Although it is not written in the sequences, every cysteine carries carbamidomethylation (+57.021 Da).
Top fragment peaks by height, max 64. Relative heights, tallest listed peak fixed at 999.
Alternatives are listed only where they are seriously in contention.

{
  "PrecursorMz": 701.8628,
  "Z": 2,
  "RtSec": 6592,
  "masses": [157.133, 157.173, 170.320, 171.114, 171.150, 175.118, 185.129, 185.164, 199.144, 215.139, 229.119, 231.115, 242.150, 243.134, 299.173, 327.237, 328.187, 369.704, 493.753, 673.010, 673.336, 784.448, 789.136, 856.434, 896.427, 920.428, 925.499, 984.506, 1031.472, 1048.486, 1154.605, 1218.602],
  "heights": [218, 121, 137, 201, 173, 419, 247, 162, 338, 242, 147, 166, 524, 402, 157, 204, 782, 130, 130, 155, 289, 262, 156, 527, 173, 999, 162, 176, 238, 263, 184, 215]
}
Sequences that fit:
#1 AIGIQPDM(+15.99)IICR | 0.90
PTMs: oxidation on M8
Formula: C59H103N17O18S2
Calculated mass: 1401.7108 Da
Precursor mass error: +0.1 ppm
Backbone bonds with an ion: 5 of 11
Source protein: CTP synthase (pyrG, O67353)
Residues: 199-210
Taxon: Aquifex aeolicus
Precursor neutral mass: 1401.711 Da
Interpreted peaks:
y1 +R 175.118
y7 920.428
y8 +Q 1048.486
y10 +GI 1218.602
b2 +AI 185.129
b3 +G 242.150
y7-CH4SO 856.434
y8-NH3 1031.472
a2 157.133
int(GIQ) 299.173

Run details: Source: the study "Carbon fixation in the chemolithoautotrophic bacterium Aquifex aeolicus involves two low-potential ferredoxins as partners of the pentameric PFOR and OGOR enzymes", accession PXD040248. Taxon: Aquifex aeolicus. Cells lysed, total soluble and membrane proteins solubilised in 5% SDS, trypsin digested on S-Trap micro columns; nano-LC C18 (EASY-spray) on Q Exactive Plus, top-10 data-dependent acquisition, Proteome Discoverer/Sequest search. Sample conditions: strain: VF5; material: cells; medium: SME mineral medium with H2/CO2 and thiosulfate; time: late exponential phase; extract: soluble fraction. The proteins underwent trypsin digestion. Fragmentation was carried out by HCD.